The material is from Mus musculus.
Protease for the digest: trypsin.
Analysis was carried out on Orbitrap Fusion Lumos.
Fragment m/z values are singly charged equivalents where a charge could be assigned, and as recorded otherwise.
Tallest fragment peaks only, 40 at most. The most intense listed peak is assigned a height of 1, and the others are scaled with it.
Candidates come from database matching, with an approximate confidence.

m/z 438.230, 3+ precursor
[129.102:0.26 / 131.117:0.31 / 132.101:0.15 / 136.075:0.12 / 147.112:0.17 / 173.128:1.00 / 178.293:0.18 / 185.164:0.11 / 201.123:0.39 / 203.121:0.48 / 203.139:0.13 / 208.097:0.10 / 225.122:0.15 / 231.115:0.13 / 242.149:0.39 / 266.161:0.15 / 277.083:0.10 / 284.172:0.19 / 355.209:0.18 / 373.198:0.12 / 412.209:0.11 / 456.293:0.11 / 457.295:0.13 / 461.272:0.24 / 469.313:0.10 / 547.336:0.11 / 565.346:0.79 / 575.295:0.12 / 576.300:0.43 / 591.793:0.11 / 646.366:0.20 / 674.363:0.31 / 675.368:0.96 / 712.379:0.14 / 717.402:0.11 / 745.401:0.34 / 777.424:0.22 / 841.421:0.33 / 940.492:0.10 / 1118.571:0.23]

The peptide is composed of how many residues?
Length: 11 residues.

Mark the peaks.
147.112 (y1+ +K), 284.172 (y2+ +H), 355.209 (y3+ +A), 565.346 (y5+ +PL), 712.379 (y6+ +M[Oxidation]), 841.421 (y7+ +E), 940.492 (y8+ +V), 242.149 (b2+ +LQ), 129.102 (y1-H2O+), 266.161 (y2-H2O+), 777.424 (y7-CH4SO+), 412.209 (y7-H2O++), 591.793 (y10-NH3++), 225.122 (b2-NH3+)

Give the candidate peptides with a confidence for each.
LQMVEM[Oxidation]PLAHK 0.99

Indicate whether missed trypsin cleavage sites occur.
No site was missed.